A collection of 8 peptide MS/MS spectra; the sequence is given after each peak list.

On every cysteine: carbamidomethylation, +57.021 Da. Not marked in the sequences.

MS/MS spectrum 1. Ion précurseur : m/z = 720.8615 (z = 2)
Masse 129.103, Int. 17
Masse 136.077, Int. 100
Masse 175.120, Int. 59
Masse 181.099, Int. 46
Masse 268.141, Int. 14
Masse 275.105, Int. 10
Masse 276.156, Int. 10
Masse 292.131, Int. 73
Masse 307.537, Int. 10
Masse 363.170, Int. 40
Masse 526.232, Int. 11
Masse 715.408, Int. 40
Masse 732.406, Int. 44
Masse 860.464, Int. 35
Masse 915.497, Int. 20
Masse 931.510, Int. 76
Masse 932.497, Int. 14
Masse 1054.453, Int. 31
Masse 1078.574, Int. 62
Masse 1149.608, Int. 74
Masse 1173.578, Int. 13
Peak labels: 175.120 [y1 +R], 715.408 [y7], 915.497 [y9 +AE], 1173.578 [y11 +EE], 268.141 [b2 +(pyro)-QR], 526.232 [b4 +EE], 1054.453 [b10]
ID: (pyro)-QREEAEAAGEVLR
Match probability: 0.90

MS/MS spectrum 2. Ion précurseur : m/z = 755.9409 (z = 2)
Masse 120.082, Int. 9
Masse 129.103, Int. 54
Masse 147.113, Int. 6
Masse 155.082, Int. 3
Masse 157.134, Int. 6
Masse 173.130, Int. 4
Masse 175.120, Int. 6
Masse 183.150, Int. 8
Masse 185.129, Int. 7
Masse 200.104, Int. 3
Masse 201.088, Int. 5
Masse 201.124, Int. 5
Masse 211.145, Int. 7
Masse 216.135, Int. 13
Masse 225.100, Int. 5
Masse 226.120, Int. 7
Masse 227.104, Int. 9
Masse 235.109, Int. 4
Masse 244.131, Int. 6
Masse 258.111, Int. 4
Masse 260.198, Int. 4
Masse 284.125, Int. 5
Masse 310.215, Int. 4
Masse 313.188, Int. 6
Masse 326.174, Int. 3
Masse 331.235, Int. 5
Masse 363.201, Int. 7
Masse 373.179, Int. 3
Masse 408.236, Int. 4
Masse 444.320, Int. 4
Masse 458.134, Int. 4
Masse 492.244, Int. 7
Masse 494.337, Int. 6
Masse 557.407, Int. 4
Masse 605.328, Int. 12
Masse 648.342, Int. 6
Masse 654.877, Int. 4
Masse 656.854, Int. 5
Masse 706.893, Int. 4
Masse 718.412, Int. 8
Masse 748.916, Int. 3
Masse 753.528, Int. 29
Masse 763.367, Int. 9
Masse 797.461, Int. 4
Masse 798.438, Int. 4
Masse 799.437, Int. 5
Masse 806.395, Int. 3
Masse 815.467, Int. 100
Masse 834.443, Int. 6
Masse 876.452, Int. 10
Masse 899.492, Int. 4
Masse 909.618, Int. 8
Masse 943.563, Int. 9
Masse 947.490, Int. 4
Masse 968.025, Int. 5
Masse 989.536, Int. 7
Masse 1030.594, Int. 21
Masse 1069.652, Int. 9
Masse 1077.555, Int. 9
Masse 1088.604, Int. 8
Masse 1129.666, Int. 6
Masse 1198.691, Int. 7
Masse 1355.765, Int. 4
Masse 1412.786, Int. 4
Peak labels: 147.113 [y1 +K], 260.198 [y2 +L], 331.235 [y3 +A], 444.320 [y4 +L], 557.407 [y5 +L], 753.528 [y7 +PV], 909.618 [y9 +GV], 1069.652 [y10 +C], 1198.691 [y11 +E], 185.129 [b2 +LA], 313.188 [b3 +Q], 129.103 [y1-H2O], 654.877 [y12-H2O²⁺], 157.134 [a2]
ID: LAQECGVPVLLALK
Match probability: 0.99

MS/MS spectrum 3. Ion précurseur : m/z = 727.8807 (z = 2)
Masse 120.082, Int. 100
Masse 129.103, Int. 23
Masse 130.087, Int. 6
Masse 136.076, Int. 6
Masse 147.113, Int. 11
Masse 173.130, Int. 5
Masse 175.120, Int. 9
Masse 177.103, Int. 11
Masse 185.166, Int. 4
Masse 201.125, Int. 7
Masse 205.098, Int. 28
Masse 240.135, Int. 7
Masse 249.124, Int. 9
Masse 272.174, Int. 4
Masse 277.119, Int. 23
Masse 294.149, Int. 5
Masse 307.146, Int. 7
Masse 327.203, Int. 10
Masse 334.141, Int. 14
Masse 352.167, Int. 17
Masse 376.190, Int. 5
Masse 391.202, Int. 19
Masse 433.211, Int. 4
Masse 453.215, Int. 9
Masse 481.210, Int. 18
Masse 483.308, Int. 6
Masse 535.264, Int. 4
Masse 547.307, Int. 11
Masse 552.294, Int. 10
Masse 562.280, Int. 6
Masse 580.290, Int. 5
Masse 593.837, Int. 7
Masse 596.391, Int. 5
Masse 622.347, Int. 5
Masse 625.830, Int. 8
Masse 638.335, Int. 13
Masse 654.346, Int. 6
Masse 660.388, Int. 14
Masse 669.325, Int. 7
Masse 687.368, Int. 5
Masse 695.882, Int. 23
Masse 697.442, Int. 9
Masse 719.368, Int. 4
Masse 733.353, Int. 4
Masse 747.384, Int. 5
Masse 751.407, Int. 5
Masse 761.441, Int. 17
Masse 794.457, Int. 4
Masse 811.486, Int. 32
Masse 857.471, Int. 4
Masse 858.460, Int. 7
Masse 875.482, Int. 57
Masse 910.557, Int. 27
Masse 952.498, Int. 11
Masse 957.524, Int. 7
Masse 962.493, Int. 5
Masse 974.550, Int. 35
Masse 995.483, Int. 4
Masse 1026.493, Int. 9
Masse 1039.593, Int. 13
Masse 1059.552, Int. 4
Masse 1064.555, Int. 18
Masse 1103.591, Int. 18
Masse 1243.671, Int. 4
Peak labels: 147.113 [y1 +K], 294.149 [y2 +M(ox)], 391.202 [y3 +P], 547.307 [y4 +R], 660.388 [y5 +L], 761.441 [y6 +T], 875.482 [y7 +N], 974.550 [y8 +V], 1103.591 [y9 +E], 552.294 [y9²⁺], 625.830 [y10²⁺ +F], 654.346 [y11²⁺ +G], 205.098 [b2 +FG], 352.167 [b3 +F], 481.210 [b4 +E], 1064.555 [b9], 129.103 [y1-H2O], 130.087 [y1-NH3], 277.119 [y2-NH3], 327.203 [y3-CH4SO], 483.308 [y4-CH4SO], 596.391 [y5-CH4SO], 697.442 [y6-CH4SO], 811.486 [y7-CH4SO], 857.471 [y7-H2O], 858.460 [y7-NH3], 957.524 [y8-NH3], 1039.593 [y9-CH4SO], 593.837 [y10-CH4SO²⁺], 622.347 [y11-CH4SO²⁺], 177.103 [a2], 453.215 [a4], 695.882 [precursor-CH4SO²⁺], 719.368 [precursor-NH3²⁺], 334.141 [internal GFE], 376.190 [internal FEV], 433.211 [internal GFEV], 120.082 [immonium F]
ID: FGFEVNTLRPM(ox)K
Match probability: 0.99

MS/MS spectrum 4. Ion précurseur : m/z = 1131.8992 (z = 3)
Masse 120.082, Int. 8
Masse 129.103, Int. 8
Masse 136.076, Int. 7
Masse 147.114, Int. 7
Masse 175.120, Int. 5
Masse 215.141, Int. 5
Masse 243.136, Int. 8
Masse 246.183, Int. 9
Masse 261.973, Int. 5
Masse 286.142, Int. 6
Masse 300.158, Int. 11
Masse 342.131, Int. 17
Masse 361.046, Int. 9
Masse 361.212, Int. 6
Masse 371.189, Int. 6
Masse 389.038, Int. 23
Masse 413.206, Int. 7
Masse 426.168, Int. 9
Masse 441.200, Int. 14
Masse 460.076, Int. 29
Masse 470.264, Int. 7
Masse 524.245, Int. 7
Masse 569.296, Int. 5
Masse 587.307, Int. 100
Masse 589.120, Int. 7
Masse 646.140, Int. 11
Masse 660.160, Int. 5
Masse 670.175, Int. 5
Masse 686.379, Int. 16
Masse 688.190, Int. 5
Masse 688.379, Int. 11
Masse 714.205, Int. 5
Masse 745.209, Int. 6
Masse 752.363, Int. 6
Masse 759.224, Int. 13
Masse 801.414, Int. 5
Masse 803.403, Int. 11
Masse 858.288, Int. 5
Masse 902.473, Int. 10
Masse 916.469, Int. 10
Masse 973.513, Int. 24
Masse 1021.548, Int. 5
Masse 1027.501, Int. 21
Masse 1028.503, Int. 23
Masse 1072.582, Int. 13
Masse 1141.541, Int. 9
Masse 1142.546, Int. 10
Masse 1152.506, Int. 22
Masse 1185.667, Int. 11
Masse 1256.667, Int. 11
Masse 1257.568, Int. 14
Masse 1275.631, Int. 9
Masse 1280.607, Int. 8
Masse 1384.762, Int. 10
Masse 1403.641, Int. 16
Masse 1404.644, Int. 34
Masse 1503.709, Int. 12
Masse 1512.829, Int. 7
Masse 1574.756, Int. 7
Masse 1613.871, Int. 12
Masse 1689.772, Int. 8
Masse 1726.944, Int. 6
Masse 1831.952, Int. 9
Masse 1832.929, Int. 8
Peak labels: 175.120 [y1 +R], 524.245 [y4 +YEG], 752.363 [y6 +ID], 1152.506 [y10], 1280.607 [y11 +K], 1831.952 [y16], 916.469 [y16²⁺], 1021.548 [y18²⁺ +PI], 1275.631 [y22²⁺], 243.136 [b2 +IE], 470.264 [b4 +LN], 215.141 [a2], 136.076 [immonium Y]
ID: IELNTSSVGYQCPIPIELVKPMGDIDYEGR
Match probability: 0.90

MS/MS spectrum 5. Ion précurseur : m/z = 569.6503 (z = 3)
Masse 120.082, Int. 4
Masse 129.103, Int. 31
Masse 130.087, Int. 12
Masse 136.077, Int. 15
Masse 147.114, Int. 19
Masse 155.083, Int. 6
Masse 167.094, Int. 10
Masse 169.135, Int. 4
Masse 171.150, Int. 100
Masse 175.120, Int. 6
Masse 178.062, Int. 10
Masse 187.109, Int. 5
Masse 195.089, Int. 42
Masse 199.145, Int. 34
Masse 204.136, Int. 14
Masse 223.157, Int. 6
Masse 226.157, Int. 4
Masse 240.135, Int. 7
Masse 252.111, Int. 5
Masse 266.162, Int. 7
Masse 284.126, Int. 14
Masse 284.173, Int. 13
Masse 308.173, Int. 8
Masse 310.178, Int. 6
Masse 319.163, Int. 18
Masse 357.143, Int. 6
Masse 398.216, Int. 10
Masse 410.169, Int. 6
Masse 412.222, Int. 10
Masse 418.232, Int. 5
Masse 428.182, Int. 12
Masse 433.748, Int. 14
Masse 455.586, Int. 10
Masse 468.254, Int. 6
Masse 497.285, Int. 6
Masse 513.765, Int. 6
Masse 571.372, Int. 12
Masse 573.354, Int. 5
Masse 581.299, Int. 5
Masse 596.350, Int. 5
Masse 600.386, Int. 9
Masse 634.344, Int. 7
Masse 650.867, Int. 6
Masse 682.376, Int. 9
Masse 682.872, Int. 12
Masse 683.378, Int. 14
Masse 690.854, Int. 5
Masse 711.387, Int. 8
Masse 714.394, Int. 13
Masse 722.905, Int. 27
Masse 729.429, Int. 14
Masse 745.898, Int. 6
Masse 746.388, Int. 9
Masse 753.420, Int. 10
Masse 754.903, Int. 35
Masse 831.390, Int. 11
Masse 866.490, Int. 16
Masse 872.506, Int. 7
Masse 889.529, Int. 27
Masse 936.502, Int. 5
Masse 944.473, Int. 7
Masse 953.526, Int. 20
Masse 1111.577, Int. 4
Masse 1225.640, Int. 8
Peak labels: 147.114 [y1 +K], 284.173 [y2 +H], 398.216 [y3 +N], 497.285 [y4 +V], 596.350 [y5 +V], 953.526 [y8 +PM(ox)I], 634.344 [y11²⁺ +GEK], 682.872 [y12²⁺ +P], 711.387 [y13²⁺ +G], 754.903 [y14²⁺ +S], 199.145 [b2 +VV], 1111.577 [b11], 129.103 [y1-H2O], 130.087 [y1-NH3], 266.162 [y2-H2O], 889.529 [y8-CH4SO], 936.502 [y8-NH3], 722.905 [y14-CH4SO²⁺], 745.898 [y14-H2O²⁺], 746.388 [y14-NH3²⁺], 171.150 [a2], 284.126 [internal PGE], 412.222 [internal PGEK], 683.378 [y12²⁺+i]
ID: VVSGPGEKPM(ox)IVVNHK
Match probability: 0.99

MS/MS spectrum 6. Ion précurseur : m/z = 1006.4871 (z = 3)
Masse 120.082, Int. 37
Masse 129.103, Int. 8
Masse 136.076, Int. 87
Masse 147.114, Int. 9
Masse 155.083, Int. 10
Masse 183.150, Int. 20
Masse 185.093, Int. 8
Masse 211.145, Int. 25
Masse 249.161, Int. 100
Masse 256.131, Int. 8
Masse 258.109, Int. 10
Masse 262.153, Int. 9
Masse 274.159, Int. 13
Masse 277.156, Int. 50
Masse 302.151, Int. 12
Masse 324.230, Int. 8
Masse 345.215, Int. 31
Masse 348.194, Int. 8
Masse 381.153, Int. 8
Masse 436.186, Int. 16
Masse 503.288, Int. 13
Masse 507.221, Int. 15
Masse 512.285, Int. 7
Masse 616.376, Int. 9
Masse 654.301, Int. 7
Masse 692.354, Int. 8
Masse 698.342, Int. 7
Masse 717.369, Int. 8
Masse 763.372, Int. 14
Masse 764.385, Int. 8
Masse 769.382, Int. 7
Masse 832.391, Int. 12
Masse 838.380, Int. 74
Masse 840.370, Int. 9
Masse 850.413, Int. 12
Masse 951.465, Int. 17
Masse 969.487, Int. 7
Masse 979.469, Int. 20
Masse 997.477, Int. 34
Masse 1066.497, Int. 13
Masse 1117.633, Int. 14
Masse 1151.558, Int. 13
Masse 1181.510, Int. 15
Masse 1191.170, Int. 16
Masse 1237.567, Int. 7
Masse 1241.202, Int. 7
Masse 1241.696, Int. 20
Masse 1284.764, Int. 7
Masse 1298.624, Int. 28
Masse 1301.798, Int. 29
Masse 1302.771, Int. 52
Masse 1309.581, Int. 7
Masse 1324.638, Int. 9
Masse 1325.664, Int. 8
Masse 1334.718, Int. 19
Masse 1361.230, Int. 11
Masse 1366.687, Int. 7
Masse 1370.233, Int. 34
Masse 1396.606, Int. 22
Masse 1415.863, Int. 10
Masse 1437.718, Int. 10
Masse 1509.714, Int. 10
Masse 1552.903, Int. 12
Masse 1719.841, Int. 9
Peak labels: 147.114 [y1 +K], 436.186 [y3 +CE], 507.221 [y4 +A], 654.301 [y5 +F], 838.380 [y7 +PS], 951.465 [y8 +L], 1066.497 [y9 +D], 1181.510 [y10 +D], 1309.581 [y11 +Q], 1396.606 [y12 +S], 1509.714 [y13 +L], 1719.841 [y15 +PL], 381.153 [b3 +HEN], 763.372 [b7], 850.413 [b8 +S], 997.477 [b9 +F], 1151.558 [b11 +PG], 1298.624 [b12 +F], 698.342 [b13²⁺ +P], 129.103 [y1-H2O], 832.391 [b8-H2O], 979.469 [b9-H2O], 969.487 [a9], 302.151 [internal FPG], 324.230 [internal PLL], 120.082 [immonium F]
ID: HENPTLASFPGFPLLSQDDLPSFACEK
Match probability: 0.99

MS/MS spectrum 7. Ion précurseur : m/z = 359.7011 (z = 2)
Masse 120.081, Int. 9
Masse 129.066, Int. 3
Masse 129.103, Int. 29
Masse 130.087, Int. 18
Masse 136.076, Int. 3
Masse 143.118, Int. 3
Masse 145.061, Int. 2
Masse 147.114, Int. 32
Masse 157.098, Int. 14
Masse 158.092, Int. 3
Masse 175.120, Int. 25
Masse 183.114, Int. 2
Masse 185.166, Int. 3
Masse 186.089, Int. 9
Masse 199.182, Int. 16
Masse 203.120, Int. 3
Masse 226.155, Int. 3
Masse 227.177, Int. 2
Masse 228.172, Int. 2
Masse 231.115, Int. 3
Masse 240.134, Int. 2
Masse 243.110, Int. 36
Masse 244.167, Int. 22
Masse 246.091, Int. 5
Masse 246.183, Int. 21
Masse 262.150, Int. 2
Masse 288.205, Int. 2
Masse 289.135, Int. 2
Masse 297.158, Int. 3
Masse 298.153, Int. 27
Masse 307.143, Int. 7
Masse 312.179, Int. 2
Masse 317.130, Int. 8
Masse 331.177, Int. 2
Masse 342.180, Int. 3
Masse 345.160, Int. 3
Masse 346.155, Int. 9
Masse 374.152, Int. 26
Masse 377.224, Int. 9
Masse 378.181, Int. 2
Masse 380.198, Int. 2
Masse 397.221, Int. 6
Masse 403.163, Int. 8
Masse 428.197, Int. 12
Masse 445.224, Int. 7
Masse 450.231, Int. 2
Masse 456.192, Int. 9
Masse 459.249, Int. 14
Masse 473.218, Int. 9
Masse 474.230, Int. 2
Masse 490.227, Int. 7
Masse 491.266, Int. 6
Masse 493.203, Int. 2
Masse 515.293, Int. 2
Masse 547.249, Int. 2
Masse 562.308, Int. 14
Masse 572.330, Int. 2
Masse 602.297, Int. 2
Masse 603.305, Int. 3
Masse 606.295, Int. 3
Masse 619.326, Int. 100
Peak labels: 147.114 [y1 +K], 246.183 [y2 +V], 377.224 [y3 +M], 491.266 [y4 +N], 562.308 [y5 +A], 619.326 [y6 +G], 157.098 [b2 +VG], 342.180 [b4 +AN], 473.218 [b5 +M], 130.087 [y1-NH3], 228.172 [y2-H2O], 602.297 [y6-NH3], 456.192 [b5-NH3], 129.103 [a2], 445.224 [a5], 129.066 [internal GA], 158.092 [internal AN-CO], 186.089 [internal AN], 243.110 [internal GAN], 246.091 [internal NM], 317.130 [internal ANM], 345.160 [internal NMV], 374.152 [internal GANM]
ID: VGANMVK
Match probability: 0.99

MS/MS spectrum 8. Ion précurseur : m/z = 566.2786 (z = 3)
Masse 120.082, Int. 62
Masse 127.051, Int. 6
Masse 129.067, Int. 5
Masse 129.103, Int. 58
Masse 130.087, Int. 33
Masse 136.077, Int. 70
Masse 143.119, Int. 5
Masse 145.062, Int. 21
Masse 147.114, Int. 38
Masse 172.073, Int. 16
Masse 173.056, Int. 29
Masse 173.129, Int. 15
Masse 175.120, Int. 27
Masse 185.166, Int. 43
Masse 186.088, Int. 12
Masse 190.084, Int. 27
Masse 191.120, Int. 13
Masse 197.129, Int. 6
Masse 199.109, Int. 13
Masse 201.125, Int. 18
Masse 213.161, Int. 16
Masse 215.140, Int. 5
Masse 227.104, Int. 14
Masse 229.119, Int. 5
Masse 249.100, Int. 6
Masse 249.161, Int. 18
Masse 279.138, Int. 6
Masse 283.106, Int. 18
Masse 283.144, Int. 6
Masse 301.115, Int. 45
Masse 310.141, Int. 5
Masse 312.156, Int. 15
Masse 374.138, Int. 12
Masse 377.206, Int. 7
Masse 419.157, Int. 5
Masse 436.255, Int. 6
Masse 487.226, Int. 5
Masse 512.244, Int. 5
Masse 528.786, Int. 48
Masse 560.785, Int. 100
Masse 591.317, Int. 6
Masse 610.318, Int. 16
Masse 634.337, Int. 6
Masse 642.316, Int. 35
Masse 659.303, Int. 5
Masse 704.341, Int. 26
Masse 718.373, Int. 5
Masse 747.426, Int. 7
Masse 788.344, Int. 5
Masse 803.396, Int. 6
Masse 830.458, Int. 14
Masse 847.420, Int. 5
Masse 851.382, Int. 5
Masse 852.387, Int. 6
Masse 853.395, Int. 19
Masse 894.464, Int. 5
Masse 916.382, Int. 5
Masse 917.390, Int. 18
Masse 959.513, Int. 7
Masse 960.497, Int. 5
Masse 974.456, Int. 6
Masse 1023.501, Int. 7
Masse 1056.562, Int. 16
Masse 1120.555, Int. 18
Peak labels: 147.114 [y1 +K], 377.206 [y3 +TE], 634.337 [y5 +KE], 747.426 [y6 +I], 894.464 [y7 +M(ox)], 1023.501 [y8 +E], 1120.555 [y9 +P], 560.785 [y9²⁺], 642.316 [y10²⁺ +Y], 173.056 [b2 +DG], 301.115 [b3 +Q], 129.103 [y1-H2O], 130.087 [y1-NH3], 830.458 [y7-CH4SO], 959.513 [y8-CH4SO], 1056.562 [y9-CH4SO], 528.786 [y9-CH4SO²⁺], 610.318 [y10-CH4SO²⁺], 283.106 [b3-H2O], 145.062 [a2], 374.138 [internal PEM(ox)], 487.226 [internal PEM(ox)I], 136.077 [immonium Y]
ID: DGQLYPEM(ox)IKETEK
Match probability: 0.99

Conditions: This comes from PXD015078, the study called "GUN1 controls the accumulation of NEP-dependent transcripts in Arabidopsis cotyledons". The sample was sourced from Arabidopsis thaliana. Proteins were proteolysed with trypsin. Note that the instrument was Q Exactive.